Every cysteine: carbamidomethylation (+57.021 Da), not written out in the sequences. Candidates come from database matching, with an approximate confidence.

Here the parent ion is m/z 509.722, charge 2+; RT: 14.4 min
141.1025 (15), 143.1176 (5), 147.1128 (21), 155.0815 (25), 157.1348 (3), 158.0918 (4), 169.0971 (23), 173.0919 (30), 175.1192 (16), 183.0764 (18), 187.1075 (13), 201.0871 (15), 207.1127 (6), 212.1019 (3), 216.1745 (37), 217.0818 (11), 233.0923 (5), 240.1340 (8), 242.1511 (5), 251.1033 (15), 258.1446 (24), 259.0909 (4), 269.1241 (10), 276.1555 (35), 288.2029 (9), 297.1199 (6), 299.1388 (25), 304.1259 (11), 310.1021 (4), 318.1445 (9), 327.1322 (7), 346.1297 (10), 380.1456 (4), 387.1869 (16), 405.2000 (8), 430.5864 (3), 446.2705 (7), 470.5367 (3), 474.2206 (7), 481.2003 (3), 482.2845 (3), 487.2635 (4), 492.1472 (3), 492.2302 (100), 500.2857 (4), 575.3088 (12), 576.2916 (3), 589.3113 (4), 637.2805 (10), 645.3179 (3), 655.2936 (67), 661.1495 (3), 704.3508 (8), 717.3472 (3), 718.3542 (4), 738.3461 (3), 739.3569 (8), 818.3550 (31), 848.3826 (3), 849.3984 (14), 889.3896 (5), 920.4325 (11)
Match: EAYYSEEK
Confidence: near certain
Formula: C45H63N9O18
Theoretical neutral mass: 1017.4291 Da
Matched intensity: 58%
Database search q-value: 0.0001
Protein match: Microtubule associated protein 1B (MAP1B, A0A3Q1MTY6)
Protein's organism: Bos taurus
Measured neutral mass: 1017.429 Da
Order not fixed by the main ion series: none
Interpreted peaks:
147.1128 → y1
173.0919 → a2
183.0764 → b2-H2O
201.0871 → b2
217.0818 → int SE
233.0923 → int YS-H2O
251.1033 → int YS
258.1446 → y2-H2O
259.0909 → int EE
276.1555 → y2
299.1388 → int YY-CO
327.1322 → int YY
380.1456 → int YSE
387.1869 → y3-H2O
405.2000 → y3
474.2206 → y4-H2O
492.2302 → y4
637.2805 → y5-H2O
655.2936 → y5
818.3550 → y6
889.3896 → y7

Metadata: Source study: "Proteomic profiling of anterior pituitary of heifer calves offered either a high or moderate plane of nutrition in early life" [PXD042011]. The sample was obtained from Bos taurus. Sample details: material: anterior pituitary; treatment: high plane of nutrition; time: 21 weeks of age. The digest was prepared with trypsin. Recorded with HCD fragmentation (instrument: Q Exactive HF).